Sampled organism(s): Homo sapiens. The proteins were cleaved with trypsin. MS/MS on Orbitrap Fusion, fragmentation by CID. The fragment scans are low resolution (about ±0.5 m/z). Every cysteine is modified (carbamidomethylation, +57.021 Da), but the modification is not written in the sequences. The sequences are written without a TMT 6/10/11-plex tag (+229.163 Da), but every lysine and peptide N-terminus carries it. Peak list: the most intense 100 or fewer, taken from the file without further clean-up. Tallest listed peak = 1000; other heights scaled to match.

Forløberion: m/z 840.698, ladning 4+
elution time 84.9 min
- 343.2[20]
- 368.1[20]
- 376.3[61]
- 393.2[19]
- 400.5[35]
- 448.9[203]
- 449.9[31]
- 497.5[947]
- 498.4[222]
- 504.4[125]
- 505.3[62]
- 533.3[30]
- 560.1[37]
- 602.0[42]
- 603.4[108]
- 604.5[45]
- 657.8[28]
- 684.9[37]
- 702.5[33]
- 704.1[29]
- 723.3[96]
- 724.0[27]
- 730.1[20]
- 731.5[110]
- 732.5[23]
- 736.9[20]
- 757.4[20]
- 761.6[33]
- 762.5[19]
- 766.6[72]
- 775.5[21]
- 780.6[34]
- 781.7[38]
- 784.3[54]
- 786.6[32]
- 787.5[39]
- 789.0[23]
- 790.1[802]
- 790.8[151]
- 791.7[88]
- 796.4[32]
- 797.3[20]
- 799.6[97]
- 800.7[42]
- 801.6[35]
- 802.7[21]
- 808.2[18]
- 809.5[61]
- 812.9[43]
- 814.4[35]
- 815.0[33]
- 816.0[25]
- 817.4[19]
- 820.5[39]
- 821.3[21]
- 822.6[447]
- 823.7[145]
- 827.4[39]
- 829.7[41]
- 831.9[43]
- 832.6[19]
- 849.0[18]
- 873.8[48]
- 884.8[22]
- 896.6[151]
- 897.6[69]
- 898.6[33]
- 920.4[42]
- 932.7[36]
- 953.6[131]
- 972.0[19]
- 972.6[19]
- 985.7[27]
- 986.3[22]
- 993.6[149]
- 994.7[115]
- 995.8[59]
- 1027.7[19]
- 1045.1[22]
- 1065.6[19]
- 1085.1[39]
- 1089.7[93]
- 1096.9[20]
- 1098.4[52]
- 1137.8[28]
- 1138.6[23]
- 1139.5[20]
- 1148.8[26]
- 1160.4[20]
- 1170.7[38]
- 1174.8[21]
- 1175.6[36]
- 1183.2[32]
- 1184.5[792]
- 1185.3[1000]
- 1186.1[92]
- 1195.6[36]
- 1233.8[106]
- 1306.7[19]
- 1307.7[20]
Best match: QGNQLQMQVHEGHHVVDEAPPPVVGAK, probability 99%
Molecular formula: C141[13C]8H237N41[15N]2O43S | Monoisotopic mass: 3358.7610 Da | Matched intensity: 51% | Taxon: Homo sapiens | Observed mass: 3358.763 Da | Order not fixed by the main ion series: Q1-G12, H14-D17, E18-A19, G25-A26
Matched peaks: y1+ 376.3; y3+ 504.4; y4+ 603.4; y5+ 702.5; y6+ 799.6; y7+ 896.6; y7++ 448.9; y8+ 993.6; y8++ 497.5; y14++ 822.6; b12++ 790.8; b17+++ 723.3; b19++ 1184.5; b19+++ 790.1; y4+ iso1 604.5; y6+ iso1 800.7; y7+ iso1 897.6; y8+ iso1 994.7